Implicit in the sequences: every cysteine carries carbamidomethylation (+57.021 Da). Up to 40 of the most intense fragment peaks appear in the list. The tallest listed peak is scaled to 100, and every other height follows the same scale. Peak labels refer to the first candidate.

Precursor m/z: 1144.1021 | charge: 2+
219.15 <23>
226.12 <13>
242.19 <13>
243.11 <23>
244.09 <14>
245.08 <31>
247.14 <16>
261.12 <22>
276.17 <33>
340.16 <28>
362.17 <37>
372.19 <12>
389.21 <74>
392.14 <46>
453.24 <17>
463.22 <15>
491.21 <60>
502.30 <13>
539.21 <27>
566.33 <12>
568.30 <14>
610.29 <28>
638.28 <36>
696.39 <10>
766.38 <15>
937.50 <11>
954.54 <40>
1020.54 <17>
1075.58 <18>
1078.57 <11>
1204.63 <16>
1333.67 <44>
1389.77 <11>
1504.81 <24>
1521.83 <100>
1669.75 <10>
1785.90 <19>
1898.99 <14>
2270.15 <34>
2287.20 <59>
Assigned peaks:
219.15: a2
226.12: int(PQ)
242.19: int(IK)
243.11: y2-18
244.09: y2-17
245.08: int(DE)
247.14: b2
261.12: y2
276.17: int(FK)
340.16: int(PQN)
362.17: b3
372.19: y3-17
389.21: y3
392.14: int(FDE)
453.24: int(PQNL)
463.22: a4
491.21: b4
502.30: y4
539.21: int(FDEF)
566.33: int(PQNLI)
568.30: int(PLVEE)
610.29: a5
638.28: b5
766.38: b6
937.50: y8-17
954.54: y8
1075.58: b9
1204.63: b10
1333.67: b11
1504.81: y13-17
1521.83: y13
1785.90: b15
1898.99: b16
2287.20: precursor
Assignment: VFDEFKPLVEEPQNLIKQN (confident)
Mods: none; Chemical formula: C105H163N25O32; Theoretical neutral mass: 2286.1896 Da; Precursor error: +0.0 ppm; Matched intensity: 91%; Bond coverage: 11 of 18; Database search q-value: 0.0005; Protein: Albumin (ALB, P02768); Protein positions: 397-415; Precursor neutral mass: 2286.190 Da; Termini: one end was not made by the enzyme; Order taken from the database: V1-F2, P7-V9, P12-L15, Q18-N19

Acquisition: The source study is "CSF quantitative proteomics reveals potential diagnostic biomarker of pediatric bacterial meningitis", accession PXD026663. Species: Homo sapiens. Digest: trypsin. Instrument used: Q Exactive. Charge deconvolution was applied to those fragments whose charge was readable.